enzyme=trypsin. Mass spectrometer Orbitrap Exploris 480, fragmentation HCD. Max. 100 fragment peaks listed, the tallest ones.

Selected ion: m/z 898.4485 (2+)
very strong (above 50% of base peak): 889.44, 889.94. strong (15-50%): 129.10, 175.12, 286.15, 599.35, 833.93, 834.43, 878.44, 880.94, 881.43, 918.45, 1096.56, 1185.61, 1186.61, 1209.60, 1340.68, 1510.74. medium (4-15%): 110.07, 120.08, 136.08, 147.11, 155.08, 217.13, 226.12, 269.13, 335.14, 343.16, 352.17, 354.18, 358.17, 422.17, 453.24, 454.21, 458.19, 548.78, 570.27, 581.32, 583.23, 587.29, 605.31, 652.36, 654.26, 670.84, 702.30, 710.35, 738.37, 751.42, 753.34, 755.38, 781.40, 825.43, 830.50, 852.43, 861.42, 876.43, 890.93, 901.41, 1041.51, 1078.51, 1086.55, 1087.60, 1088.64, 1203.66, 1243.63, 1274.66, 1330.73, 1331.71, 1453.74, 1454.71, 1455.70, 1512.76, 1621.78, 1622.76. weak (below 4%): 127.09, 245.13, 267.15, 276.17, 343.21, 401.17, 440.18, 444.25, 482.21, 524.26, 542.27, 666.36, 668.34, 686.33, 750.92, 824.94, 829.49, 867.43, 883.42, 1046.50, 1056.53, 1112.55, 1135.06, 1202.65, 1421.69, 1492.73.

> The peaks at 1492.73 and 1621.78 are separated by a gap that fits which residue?
The step is 129.05; glutamate (E) has residue mass 129.04 and matches it.

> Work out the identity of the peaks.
{"889.94": "precursor-NH3^2", "889.44": "precursor-H2O^2", "175.12": "y1", "834.43": "y15^2 isotope", "878.44": "y8", "1209.60": "y11", "833.93": "y15^2", "286.15": "b2", "918.45": "b8", "1510.74": "y14", "269.13": "b2-NH3", "120.08": "imm. F", "1621.78": "b15", "587.29": "internal PAYPAS", "1041.51": "y9", "861.42": "y8-NH3", "605.31": "y11^2", "136.08": "imm. Y", "358.17": "y3-NH3", "570.27": "b5-NH3", "155.08": "internal GP", "755.38": "b7", "1086.55": "b10", "217.13": "internal PF-CO", "710.35": "y6", "1112.55": "y10", "127.09": "internal GP-CO", "245.13": "internal PF", "1492.73": "b14", "1421.69": "b13"}

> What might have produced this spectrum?
- ERGPFPAYPASTFAER - secure

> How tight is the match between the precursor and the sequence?
Theoretical m/z 898.4417; mass error +7.5 ppm.